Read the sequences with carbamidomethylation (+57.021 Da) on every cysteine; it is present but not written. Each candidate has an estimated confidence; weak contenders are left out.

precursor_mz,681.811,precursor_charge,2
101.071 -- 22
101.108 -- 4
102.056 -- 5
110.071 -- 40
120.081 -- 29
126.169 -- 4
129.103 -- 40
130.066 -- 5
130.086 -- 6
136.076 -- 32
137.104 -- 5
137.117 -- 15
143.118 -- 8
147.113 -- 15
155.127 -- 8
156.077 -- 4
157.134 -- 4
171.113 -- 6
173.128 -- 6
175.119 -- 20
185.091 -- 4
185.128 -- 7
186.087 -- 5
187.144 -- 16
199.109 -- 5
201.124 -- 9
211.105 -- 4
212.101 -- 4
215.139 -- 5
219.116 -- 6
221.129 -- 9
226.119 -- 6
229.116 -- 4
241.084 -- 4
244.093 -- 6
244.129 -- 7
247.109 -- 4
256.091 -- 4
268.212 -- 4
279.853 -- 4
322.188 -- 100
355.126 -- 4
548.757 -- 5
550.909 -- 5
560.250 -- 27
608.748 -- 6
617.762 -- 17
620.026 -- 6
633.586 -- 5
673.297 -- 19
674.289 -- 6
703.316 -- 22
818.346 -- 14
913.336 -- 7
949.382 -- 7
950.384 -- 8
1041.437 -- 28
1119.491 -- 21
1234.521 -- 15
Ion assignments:
| m/z | ion |
|---|---|
| 101.108 | a(1) |
| 102.056 | Imm-E |
| 110.071 | Imm-H |
| 120.081 | Imm-F |
| 143.118 | GL-28 internal |
| 171.113 | GL internal |
| 175.119 | y(1) |
| 226.119 | b(2)-18 |
| 244.129 | b(2) |
| 322.188 | y(2) |
| 560.250 | y(9)^2 |
| 617.762 | y(10)^2 |
| 673.297 | parent-17^2 |
| 703.316 | y(5) |
| 818.346 | y(6) |
| 949.382 | y(7) |
| 1041.437 | b(9) |
| 1119.491 | y(9) |
| 1234.521 | y(10) |
Match: KN(deam)GLMDHEDFR
Match probability: 0.99
Alternatives: n/a
Source protein: Alpha-actinin-2 (ACTN2, P35609); Protein positions: 769-779; Precursor neutral mass: 1361.607 Da; Order not shown by the fragments: G3-L4, H7-D9

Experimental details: Derived from Homo sapiens. Conditions of this sample: material: formalin-fixed paraffin-embedded tumor tissue; clinical group: diffuse large B-cell lymphoma; mixed: patient tumor and super-SILAC cell line standard; extract: tryptic peptides, strong anion exchange fractionation. The proteins were cleaved with trypsin. The method of fragmentation was HCD.